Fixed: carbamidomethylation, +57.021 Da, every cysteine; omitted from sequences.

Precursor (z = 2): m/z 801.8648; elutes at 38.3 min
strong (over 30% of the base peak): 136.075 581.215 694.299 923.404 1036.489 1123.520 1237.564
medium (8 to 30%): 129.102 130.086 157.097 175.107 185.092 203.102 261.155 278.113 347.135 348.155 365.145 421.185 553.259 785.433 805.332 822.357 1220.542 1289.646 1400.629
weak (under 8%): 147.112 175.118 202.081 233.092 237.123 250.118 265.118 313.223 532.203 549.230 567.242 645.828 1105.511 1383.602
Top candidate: TTYNSLTQICCGGK
Probability: 0.99
Cleavages seen: 11 of 13 | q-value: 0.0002 | Observed mass: 1601.715 Da | Stretches of unproven order: none
Ions assigned: y1 = 147.112, y3 = 261.155, y4 = 421.185, y5 = 581.215, y6 = 694.299, y7 = 822.357, y8 = 923.404, y9 = 1036.489, y10 = 1123.520, y11 = 1237.564, y12 = 1400.629, b2 = 203.102, b5 = 567.242, y1-H2O = 129.102, y1-NH3 = 130.086, y7-NH3 = 805.332, y10-H2O = 1105.511, y10-H2O++ = 553.259, y11-NH3 = 1220.542, y12-NH3 = 1383.602, b2-H2O = 185.092, b3-H2O = 348.155, b5-H2O = 549.230, a2 = 175.107, internal-NS = 202.081, internal-TY-CO = 237.123, internal-YN-CO = 250.118, internal-TY = 265.118, internal-YN = 278.113, internal-YNS-H2O = 347.135, internal-YNS = 365.145, immonium Y = 136.075

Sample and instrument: Sample from Actinia fragacea. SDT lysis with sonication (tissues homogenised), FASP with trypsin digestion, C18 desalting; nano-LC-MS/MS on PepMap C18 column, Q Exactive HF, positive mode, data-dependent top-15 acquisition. Sample details: material: nematocysts; extract: SDT buffer protein extract, trypsin digest. The digesting enzyme was trypsin. Acquisition was done on Q Exactive HF.